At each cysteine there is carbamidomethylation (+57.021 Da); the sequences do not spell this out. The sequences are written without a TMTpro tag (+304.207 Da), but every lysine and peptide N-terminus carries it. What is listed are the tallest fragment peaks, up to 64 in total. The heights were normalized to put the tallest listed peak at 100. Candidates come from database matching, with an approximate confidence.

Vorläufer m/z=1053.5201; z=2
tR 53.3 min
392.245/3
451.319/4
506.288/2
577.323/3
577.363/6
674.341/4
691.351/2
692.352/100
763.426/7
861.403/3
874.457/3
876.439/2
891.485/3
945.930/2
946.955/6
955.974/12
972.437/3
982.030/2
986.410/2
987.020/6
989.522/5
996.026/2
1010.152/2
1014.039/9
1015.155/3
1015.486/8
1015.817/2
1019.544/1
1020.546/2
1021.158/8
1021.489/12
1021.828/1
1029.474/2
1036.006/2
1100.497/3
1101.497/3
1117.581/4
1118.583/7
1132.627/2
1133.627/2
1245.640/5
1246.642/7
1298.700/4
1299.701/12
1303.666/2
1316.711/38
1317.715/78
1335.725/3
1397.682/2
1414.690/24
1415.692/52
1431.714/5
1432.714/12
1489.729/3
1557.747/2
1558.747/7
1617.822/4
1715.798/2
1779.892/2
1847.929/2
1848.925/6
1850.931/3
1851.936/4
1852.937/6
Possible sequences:
1. SGGADPSLQQGEGS[Phospho]K | 99%
Modified residues: phosphorylation on S14
Elemental formula: C72[13C]14H143N20[15N]4O34P
Explained intensity: 44%
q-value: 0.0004
Measured neutral mass: 2105.026 Da
Order not fixed by the main ion series: P6-S7, G11-E12, G13-S14
Matched peaks:
451.32  y1
861.40  y5
1414.69  y10
392.25  b1
506.29  b3
577.32  b4
692.35  b5
876.44  b7
989.52  b8
1117.58  b9
1245.64  b10
1431.71  b12
577.36  y3-H3PO4
763.43  y5-H3PO4
891.49  y6-H3PO4
972.44  y6-NH3
1019.54  y7-H3PO4
1100.50  y7-NH3
1132.63  y8-H3PO4
1316.71  y10-H3PO4
674.34  b5-H2O
1557.75  b14-H3PO4
1020.55  y7-H3PO4 13C
1101.50  y7-NH3 13C
1133.63  y8-H3PO4 13C

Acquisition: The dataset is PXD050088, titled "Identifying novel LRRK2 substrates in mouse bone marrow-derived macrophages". Species: Mus musculus. Sample details: material: bone marrow-derived macrophages. Protein digestion was performed with trypsin. MS instrument: Orbitrap Eclipse | fragmentation: CID.